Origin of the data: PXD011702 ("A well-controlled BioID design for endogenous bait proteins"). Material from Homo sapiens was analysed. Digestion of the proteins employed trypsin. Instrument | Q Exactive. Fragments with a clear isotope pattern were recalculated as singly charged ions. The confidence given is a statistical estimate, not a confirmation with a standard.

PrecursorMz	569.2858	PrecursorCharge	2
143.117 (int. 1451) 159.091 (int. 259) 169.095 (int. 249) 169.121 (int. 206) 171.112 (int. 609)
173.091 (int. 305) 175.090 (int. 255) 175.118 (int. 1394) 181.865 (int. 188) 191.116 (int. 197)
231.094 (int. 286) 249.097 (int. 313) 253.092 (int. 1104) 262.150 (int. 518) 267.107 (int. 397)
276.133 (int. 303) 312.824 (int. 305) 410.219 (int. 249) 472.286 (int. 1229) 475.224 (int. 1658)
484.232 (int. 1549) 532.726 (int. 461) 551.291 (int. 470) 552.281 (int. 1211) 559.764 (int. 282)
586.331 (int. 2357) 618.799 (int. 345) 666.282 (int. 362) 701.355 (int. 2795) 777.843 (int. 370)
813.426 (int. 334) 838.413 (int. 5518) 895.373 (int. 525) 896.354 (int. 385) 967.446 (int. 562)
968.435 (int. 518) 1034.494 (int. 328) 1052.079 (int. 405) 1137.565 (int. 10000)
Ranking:
#1 GIEHDNPISR: 0.99
Elemental formula: C47H76N16O17 | Mass error: -0.3 ppm | Explained intensity: 79% | Taxon: Homo sapiens | Residues whose order the peaks leave open: G1-I2, P7-I8
Ions assigned: 1137.565 = parent; 838.413 = y7; 701.355 = y6; 586.331 = y5; 475.224 = y8-H2O++; 484.232 = y8++; 143.117 = a2; 175.118 = y1; 472.286 = y4; 253.092 = internal HD; 171.112 = b2; 967.446 = y8; 262.150 = y2; 267.107 = internal EH; 666.282 = b6; 249.097 = internal EH-H2O